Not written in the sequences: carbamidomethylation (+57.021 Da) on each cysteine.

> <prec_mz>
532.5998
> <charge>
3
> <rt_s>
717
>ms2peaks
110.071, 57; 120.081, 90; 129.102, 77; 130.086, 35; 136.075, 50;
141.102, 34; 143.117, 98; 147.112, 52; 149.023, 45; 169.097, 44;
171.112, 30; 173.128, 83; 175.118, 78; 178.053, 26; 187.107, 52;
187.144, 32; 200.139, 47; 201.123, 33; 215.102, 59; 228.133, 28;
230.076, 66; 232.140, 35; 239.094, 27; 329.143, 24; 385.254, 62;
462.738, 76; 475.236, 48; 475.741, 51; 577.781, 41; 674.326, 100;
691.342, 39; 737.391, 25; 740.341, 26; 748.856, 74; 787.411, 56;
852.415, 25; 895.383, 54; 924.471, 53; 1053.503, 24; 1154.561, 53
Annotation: [(110.071, "imm(H)"), (175.118, "y1"), (187.107, "a2"), (200.139, "NI-CO internal"), (215.102, "b2"), (228.133, "NI internal"), (230.076, "DN internal"), (329.143, "b3"), (385.254, "y3"), (462.738, "y7^2"), (577.781, "y9^2"), (674.326, "y5"), (691.342, "y11^2"), (740.341, "y12-NH3^2"), (748.856, "y12^2"), (787.411, "y6"), (924.471, "y7"), (1053.503, "y8"), (1154.561, "y9")]
ID: VDNITEHLCEPLR 0.99
Monoisotopic mass: 1594.7773 Da | Error: +0.1 ppm | Share of listed intensity explained: 50% | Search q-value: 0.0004 | From protein: AP-1 complex subunit beta (ap1b1, Q54X82) | Protein positions: 115-127 | Protein's organism: Dictyostelium discoideum | Observed mass: 1594.778 Da

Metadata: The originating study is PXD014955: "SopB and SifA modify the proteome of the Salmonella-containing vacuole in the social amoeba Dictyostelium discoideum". Species in the dataset: Dictyostelium discoideum and Salmonella enterica subsp. enterica serovar Typhimurium str. 14028S. Sample conditions: fraction: gel slice 3. Protein cleavage by trypsin. Instrument = Q Exactive; fragmentation = HCD.